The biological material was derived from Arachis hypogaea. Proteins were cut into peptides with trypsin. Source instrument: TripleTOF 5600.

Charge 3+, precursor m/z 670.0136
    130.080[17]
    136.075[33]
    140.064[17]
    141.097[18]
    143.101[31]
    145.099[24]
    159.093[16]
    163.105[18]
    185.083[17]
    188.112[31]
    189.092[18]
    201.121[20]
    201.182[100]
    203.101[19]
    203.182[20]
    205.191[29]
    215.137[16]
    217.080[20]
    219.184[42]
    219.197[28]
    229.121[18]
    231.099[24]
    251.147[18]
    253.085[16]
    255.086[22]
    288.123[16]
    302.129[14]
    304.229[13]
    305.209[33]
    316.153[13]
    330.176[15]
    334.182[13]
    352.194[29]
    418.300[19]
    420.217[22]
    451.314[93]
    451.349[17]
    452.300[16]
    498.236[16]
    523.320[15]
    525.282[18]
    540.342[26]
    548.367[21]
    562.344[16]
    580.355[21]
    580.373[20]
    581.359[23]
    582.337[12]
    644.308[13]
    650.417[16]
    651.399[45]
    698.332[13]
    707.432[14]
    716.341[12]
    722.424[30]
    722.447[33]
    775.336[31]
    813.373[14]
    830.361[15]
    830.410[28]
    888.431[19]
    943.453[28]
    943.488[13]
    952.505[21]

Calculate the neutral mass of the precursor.
Result 2007.019 Da; calc: (m/z − 1.00728) × 3.

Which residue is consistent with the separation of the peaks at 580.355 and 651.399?
Delta = 71.044; match: alanine (A) (residue mass 71.037).

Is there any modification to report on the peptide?
Yes, specifically an iTRAQ 8-plex tag on K16.

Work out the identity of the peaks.
y1 451.314
y3 651.399
intact tag 305.209
y4 722.424
b8 830.410
y8-NH3^2 581.359
y2 580.355
y6 952.505
y2-H2O 562.344
b5-H2O 498.236
b8-NH3 813.373
TEA internal 302.129
b7-H2O 698.332
b9 943.488
b7 716.341

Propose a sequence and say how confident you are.
VSLSEAENLITEAAEK(itraq8)
Match confidence: 99%
Also possible: nothing close